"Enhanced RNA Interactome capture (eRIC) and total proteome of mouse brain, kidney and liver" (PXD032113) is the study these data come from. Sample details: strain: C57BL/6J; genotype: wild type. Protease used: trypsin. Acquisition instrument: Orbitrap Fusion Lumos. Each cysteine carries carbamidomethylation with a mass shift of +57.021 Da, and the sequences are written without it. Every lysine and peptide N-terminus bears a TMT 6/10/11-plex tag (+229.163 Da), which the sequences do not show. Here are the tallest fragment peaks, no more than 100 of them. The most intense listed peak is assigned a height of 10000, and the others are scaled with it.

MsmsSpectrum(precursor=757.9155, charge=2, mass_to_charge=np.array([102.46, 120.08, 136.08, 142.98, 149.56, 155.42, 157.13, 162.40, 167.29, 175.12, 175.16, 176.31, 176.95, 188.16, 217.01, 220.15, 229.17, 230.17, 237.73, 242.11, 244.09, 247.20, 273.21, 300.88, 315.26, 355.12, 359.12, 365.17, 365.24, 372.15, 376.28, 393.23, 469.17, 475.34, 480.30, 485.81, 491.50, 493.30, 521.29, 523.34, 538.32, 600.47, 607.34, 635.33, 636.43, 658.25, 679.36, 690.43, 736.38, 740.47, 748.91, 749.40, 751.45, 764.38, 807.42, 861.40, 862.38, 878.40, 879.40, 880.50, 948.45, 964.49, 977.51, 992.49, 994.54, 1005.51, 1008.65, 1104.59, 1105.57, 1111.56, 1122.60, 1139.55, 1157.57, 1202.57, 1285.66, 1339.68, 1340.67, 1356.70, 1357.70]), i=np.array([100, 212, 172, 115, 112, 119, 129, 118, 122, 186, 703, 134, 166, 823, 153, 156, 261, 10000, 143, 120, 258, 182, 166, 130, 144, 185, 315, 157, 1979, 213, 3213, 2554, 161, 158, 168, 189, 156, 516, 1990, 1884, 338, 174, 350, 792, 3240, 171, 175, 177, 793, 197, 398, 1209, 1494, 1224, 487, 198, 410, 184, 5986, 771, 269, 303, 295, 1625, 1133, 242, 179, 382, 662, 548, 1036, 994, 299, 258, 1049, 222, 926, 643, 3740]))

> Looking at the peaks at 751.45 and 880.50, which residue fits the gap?
The gap comes to 129.05. The residue that fits is glutamate (E), residue mass 129.04.

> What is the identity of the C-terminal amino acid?
That is lysine (K).

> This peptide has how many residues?
It contains 8 residues.

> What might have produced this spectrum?
YQNEDLFK (confidence 99%)

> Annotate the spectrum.
- F immonium, 120.08
- Y immonium, 136.08
- tag ion, 230.17
- int(NE), 244.09
- int(NED), 359.12
- a1, 365.24
- int(QNE), 372.15
- y1, 376.28
- b1, 393.23
- a2, 493.30
- b2, 521.29
- y2, 523.34
- a3, 607.34
- b3, 635.33
- y3, 636.43
- a4, 736.38
- p-H2O 2+, 748.91
- p-NH3 2+, 749.40
- y4, 751.45
- b4, 764.38
- b5-H2O, 861.40
- b5-NH3, 862.38
- b5, 879.40
- y5, 880.50
- a6, 964.49
- y6-NH3, 977.51
- b6, 992.49
- y6, 994.54
- y7-H2O, 1104.59
- y7-NH3, 1105.57
- a7, 1111.56
- y7, 1122.60
- b7, 1139.55